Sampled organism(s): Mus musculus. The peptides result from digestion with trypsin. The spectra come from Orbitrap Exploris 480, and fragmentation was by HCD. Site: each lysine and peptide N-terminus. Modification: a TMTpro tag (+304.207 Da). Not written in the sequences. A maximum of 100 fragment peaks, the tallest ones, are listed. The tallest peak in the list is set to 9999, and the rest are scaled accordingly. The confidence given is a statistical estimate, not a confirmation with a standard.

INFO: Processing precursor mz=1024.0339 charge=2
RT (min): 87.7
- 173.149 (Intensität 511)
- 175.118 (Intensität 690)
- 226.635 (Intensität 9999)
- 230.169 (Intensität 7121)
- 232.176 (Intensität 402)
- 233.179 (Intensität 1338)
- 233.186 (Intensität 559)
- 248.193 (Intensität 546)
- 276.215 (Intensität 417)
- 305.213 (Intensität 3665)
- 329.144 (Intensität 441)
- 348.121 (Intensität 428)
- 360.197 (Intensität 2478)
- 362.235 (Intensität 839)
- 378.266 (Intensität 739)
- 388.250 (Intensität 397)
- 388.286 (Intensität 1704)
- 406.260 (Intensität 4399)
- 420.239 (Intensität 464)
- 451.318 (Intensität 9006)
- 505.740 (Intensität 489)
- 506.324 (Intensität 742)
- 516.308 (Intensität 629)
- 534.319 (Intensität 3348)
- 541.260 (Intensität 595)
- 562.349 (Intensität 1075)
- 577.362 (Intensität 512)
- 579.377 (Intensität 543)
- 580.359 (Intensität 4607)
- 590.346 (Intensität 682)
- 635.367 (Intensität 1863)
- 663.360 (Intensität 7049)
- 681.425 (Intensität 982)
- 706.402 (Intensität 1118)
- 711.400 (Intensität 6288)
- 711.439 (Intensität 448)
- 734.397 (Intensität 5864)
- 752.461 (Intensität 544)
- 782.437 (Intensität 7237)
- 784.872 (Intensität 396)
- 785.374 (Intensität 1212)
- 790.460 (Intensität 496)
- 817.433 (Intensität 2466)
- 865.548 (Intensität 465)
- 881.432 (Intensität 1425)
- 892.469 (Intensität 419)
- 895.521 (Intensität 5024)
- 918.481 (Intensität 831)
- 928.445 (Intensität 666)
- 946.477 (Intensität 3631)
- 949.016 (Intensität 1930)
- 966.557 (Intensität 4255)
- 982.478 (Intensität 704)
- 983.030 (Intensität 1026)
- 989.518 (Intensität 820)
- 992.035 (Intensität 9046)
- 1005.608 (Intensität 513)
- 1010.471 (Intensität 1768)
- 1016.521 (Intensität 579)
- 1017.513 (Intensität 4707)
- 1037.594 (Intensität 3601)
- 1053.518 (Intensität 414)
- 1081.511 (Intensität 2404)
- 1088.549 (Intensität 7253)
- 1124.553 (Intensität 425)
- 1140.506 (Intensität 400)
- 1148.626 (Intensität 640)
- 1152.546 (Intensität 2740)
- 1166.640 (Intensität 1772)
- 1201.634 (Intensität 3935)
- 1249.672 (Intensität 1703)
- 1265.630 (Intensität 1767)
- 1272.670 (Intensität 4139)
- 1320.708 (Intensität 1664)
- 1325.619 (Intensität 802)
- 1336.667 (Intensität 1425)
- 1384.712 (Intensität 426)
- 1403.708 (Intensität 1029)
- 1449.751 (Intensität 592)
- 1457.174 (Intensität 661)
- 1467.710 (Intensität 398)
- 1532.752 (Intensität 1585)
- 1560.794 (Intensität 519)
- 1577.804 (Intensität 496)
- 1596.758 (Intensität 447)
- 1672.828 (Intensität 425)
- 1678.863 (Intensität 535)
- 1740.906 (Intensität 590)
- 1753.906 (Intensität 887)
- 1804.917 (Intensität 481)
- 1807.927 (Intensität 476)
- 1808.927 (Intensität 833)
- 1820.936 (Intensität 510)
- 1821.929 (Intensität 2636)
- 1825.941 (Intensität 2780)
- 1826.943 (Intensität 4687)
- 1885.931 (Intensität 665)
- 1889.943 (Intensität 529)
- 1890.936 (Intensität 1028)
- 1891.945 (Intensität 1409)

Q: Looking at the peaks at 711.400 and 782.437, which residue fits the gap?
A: They sit 71.037 apart, and that matches alanine (A) (residue mass 71.037).

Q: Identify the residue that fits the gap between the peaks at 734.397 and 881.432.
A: The gap comes to 147.035. The residue that fits is methionine (M) with oxidation, residue mass 147.035.

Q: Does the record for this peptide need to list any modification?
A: Yes. Modification entry: oxidation on M5.

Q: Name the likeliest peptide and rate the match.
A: TQEAM(+15.99)EAALAMEK
Match confidence: 99%
Other contenders: none

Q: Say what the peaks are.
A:
- precursor-CH4SO++, 992.04
- y1, 451.32
- b8-CH4SO, 1088.55
- y4, 782.44
- b3, 663.36
- y3, 711.40
- b4, 734.40
- y5, 895.52
- b7-CH4SO, 1017.51
- y2, 580.36
- b1, 406.26
- y6, 966.56
- b10-CH4SO, 1272.67
- b9-CH4SO, 1201.63
- tag ion, 305.21
- b6-CH4SO, 946.48
- y7, 1037.59
- b2, 534.32
- b8, 1152.55
- b5-CH4SO, 817.43
- b7, 1081.51
- a3, 635.37
- y8, 1166.64
- b6, 1010.47
- b9, 1265.63
- y9-CH4SO, 1249.67
- y10-CH4SO, 1320.71
- b12-CH4SO, 1532.75
- b5, 881.43
- b10, 1336.67
- a4, 706.40
- y2-H2O, 562.35
- b11-CH4SO, 1403.71
- a2, 506.32
- a1, 378.27
- a6, 982.48
- y8-H2O, 1148.63
- b2-H2O, 516.31
- y11-CH4SO, 1449.75
- y12-CH4SO, 1577.80
- b12, 1596.76
- internal QEA, 329.14
- internal EAM(+15.99), 348.12
- y10, 1384.71
- a8, 1124.55
- a7, 1053.52
- b11, 1467.71